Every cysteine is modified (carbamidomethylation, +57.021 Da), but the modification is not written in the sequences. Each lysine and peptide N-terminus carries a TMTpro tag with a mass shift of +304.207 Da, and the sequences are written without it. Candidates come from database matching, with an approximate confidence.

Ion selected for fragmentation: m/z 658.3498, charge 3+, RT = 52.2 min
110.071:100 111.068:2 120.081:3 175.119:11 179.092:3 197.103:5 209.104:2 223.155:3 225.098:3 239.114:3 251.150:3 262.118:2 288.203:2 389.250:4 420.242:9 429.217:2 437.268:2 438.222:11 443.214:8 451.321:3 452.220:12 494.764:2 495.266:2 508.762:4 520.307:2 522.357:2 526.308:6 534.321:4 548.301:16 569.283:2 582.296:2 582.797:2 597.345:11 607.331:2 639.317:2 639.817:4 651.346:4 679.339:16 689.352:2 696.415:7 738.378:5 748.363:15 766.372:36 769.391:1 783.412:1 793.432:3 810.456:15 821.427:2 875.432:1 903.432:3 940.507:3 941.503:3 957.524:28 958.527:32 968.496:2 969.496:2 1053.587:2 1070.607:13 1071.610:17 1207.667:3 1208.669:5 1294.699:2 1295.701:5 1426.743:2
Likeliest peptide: DQMSHLFNVAHTLR, probability 0.99
Modifications: only the fixed ones
Chemical formula: C80[13C]7H138N24[15N]2O24S
Theoretical neutral mass: 1972.0274 Da
Cleavages seen: 13 of 13
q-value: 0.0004
Protein: Multifunctional protein CAD (CAD, P27708)
Residues whose order the peaks leave open: none
Assigned peaks:
ion	m/z
immonium H	110.071
immonium F	120.081
y1	175.119
internal SH-CO	197.103
internal AH	209.104
internal HL-CO	223.155
internal SH	225.098
internal HT	239.114
internal HL	251.150
internal FN	262.118
y2	288.203
y3	389.250
b1	420.242
b5-H2O(2+)	443.214
b5(2+)	452.220
b6(2+)	508.762
a2	520.307
y4	526.308
b2	548.301
b7(2+)	582.296
b7(2+) M+1	582.797
y5	597.345
b8(2+)	639.317
a3	651.346
b3	679.339
y6	696.415
a4	738.378
b4-H2O	748.363
b4	766.372
y7-NH3	793.432
y7	810.456
a5	875.432
b5	903.432
y8-NH3	940.507
y8-NH3 M+1	941.503
y8	957.524
y8 M+1	958.527
y9-NH3	1053.587
y9	1070.607
y10	1207.667
y11	1294.699

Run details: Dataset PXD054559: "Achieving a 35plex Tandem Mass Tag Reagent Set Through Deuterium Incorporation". Taxon: Homo sapiens. The sample: material: cells. Digested with trypsin. Fragmentation method: HCD.